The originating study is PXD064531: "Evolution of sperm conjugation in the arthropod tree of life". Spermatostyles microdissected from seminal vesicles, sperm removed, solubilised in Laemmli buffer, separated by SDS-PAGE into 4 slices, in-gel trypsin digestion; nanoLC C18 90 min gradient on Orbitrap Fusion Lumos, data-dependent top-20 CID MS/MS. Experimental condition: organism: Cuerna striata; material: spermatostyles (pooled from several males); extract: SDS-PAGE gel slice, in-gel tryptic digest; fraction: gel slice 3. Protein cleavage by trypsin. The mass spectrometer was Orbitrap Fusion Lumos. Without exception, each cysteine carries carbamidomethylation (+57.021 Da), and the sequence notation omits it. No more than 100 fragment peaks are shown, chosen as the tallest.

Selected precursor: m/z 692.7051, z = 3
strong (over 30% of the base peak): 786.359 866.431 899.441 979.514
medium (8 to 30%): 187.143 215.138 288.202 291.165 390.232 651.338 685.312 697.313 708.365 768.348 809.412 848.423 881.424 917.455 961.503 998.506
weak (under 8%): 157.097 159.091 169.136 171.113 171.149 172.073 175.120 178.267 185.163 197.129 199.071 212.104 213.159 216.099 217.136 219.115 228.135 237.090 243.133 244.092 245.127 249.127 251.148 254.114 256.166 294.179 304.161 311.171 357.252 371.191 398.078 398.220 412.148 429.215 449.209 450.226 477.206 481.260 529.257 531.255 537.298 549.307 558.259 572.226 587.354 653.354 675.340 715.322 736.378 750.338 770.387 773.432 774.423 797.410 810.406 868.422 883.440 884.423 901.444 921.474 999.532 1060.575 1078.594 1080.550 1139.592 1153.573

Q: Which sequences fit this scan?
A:
1) TLEGQDAAIVVLGTGNFVGSK (confidence 99%)

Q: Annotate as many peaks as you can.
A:
y3: 291.165
y4: 390.232
y5: 537.298
y6: 651.338
y7: 708.365
y8: 809.412
y9: 866.431
y10: 979.514
y11: 1078.594
y16++: 774.423
b2: 215.138
b5: 529.257
b7: 715.322
b8: 786.359
b9: 899.441
b10: 998.506
y9-H2O: 848.423
y10-H2O: 961.503
y10-H2O++: 481.260
y11-H2O: 1060.575
b2-H2O: 197.129
b7-H2O: 697.313
b8-H2O: 768.348
b9-H2O: 881.424
b11-NH3: 1080.550
a2: 187.143
internal-VG: 157.097
internal-LG: 171.113
internal-IV-CO: 185.163
internal-IV: 213.159
internal-GTG: 216.099
internal-LE: 243.133
internal-QD: 244.092
internal-AAI: 256.166
internal-FVG: 304.161
internal-DAAI: 371.191